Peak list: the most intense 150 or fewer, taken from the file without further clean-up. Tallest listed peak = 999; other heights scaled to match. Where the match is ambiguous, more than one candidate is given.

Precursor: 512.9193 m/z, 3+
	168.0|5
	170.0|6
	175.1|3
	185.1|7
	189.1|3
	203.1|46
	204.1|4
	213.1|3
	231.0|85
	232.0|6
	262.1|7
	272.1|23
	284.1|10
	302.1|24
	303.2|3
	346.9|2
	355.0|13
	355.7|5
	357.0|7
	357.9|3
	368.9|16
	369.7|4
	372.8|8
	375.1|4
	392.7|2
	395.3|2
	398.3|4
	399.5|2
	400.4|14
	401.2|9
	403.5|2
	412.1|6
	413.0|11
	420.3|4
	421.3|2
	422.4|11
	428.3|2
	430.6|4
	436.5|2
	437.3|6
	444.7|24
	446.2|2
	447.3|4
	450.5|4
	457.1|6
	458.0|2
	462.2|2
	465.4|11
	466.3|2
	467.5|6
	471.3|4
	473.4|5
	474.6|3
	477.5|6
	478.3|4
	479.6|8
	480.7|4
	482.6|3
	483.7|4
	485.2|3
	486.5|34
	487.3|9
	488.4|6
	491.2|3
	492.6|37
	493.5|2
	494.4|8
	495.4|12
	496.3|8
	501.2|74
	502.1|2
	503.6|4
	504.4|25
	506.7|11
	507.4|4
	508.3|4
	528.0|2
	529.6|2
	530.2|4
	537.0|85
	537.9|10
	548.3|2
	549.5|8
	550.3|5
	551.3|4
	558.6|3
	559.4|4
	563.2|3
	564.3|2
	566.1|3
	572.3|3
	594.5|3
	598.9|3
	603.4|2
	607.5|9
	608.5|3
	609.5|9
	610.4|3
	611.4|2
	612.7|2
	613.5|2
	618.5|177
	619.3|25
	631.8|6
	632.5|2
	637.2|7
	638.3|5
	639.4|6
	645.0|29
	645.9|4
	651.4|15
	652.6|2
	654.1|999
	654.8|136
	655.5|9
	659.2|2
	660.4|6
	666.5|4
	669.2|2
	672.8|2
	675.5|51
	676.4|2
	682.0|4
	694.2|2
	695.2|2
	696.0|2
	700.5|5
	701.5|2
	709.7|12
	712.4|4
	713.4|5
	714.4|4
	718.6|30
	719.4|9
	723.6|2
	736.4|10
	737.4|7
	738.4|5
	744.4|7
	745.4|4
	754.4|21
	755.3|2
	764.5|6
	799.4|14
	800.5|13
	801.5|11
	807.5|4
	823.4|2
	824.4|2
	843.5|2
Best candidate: TEAYTQVHVFGER
Conf.: 99%
Alternatives: none found
Mods: none
Formula: C68H101N19O22
Monoisotopic mass: 1535.7369 Da
Matched intensity: 58%
Measured neutral mass: 1535.736 Da
Stretches of unproven order: Q6-R13
Marked peaks: a2 (203.1), b2 (231.0), b3 (302.1), y8++ (486.5), y9++ (537.0), y10++ (618.5), y11-H2O++ (645.0), y11++ (654.1), y12++ (718.6)

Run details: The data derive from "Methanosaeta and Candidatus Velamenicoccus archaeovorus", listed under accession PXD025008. The sample: run type: fraction series; organism: Methanosaeta and Candidatus Velamenicoccus archaeovorus (enrichment culture); material: cells; medium: methanogenic medium with limonene as carbon source; fraction: gel slice 10. The sample was digested using trypsin. For these measurements the instrument was LTQ Orbitrap Velos and fragmentation was done by CID. Fragment masses are of low resolution, good to about 0.5 m/z.